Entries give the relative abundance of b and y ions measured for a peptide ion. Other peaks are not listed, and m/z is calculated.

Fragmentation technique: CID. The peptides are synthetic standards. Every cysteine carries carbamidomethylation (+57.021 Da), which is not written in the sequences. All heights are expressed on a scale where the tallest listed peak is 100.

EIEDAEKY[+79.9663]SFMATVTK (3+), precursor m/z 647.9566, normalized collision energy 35
243.13 | 4% b2
248.16 | 10% y2
260.16 | 4% y5(2+)
325.68 | 9% y6(2+)
347.23 | 11% y3
372.18 | 6% b3
399.21 | 14% y7(2+)
408.19 | 3% b7(2+)
442.73 | 6% y8(2+)
448.28 | 43% y4
487.20 | 5% b4
519.31 | 100% y5
529.71 | 12% b8(2+)
558.24 | 7% b5
564.25 | 43% y9(2+)
573.22 | 28% b9(2+)
628.29 | 89% y10(2+)
650.35 | 2% y6
687.28 | 12% b6
692.81 | 15% y11(2+)
712.28 | 30% b11(2+)
728.33 | 5% y12(2+)
747.80 | 24% b12(2+)
785.85 | 22% y13(2+)
797.42 | 42% y7
798.32 | 19% b13(2+)
815.38 | 6% b7
847.85 | 20% b14(2+)
850.37 | 25% y14(2+)
884.45 | 18% y8
898.38 | 24% b15(2+)
906.91 | 9% y15(2+)
1058.41 | 1% b8
1127.48 | 33% y9
1145.44 | 5% b9
1292.51 | 5% b10

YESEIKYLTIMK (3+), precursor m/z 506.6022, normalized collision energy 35
278.15 | 1% y2
293.11 | 13% b2
384.72 | 2% y6(2+)
391.24 | 1% y3
448.77 | 3% y7(2+)
492.29 | 9% y4
569.83 | 2% y9(2+)
605.37 | 5% y5
613.35 | 100% y10(2+)
622.27 | 2% b5
677.87 | 24% y11(2+)
768.43 | 12% y6
896.53 | 1% y7

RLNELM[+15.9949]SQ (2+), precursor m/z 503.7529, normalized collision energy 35
147.08 | 2% y1
234.11 | 26% y2
270.19 | 3% b2
381.14 | 16% y3
384.24 | 5% b3
387.20 | 6% b6(2+)
430.72 | 5% b7(2+)
494.23 | 100% y4
513.28 | 15% b4
623.27 | 3% y5
626.36 | 24% b5
737.31 | 3% y6
773.40 | 56% b6
860.43 | 17% b7

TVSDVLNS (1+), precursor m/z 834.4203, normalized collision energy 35
288.16 | 2% b3
333.18 | 5% y3
403.18 | 11% b4
432.25 | 6% y4
502.25 | 65% b5
547.27 | 8% y5
615.33 | 100% b6
634.30 | 48% y6
729.38 | 84% b7

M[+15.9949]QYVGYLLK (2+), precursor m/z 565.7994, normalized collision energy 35
260.20 | 17% y2
276.10 | 31% b2
346.72 | 2% y6(2+)
373.28 | 20% y3
428.25 | 3% y7(2+)
439.16 | 32% b3
536.34 | 12% y4
538.23 | 40% b4
593.37 | 71% y5
595.25 | 7% b5
692.43 | 62% y6
758.32 | 6% b6
855.50 | 100% y7
871.40 | 22% b7
983.56 | 13% y8
984.49 | 28% b8

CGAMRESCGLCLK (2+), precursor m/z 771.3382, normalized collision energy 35
260.20 | 14% y2
289.10 | 12% b3
396.66 | 4% b7(2+)
420.23 | 43% y3
476.68 | 2% b8(2+)
483.72 | 4% y8(2+)
505.19 | 10% b9(2+)
533.31 | 12% y4
561.73 | 25% b10(2+)
576.24 | 22% b5
590.33 | 25% y5
627.29 | 24% y10(2+)
641.74 | 33% b11(2+)
662.81 | 98% y11(2+)
691.32 | 12% y12(2+)
698.29 | 18% b12(2+)
705.28 | 35% b6
750.36 | 39% y6
792.31 | 20% b7
837.40 | 22% y7
952.34 | 22% b8
966.44 | 20% y8
1009.36 | 24% b9
1122.54 | 100% y9
1253.58 | 4% y10
1282.48 | 53% b11
1324.62 | 2% y11
1395.56 | 55% b12

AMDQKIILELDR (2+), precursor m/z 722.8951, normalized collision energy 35
290.15 | 3% y2
318.11 | 9% b3
344.18 | 2% b6(2+)
403.23 | 16% y3
446.17 | 11% b4
500.31 | 5% y8(2+)
521.78 | 1% b9(2+)
532.27 | 32% y4
564.34 | 23% y9(2+)
574.27 | 11% b5
621.86 | 30% y10(2+)
635.84 | 1% b11(2+)
645.36 | 46% y5
687.35 | 47% b6
758.44 | 95% y6
800.43 | 23% b7
871.52 | 100% y7
913.52 | 15% b8
999.62 | 29% y8
1042.56 | 10% b9
1127.68 | 15% y9
1155.64 | 4% b10
1242.71 | 8% y10
1270.67 | 12% b11

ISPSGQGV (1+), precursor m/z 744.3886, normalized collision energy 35
360.19 | 1% y4
544.27 | 100% y6
570.29 | 14% b6
627.31 | 5% b7
631.30 | 3% y7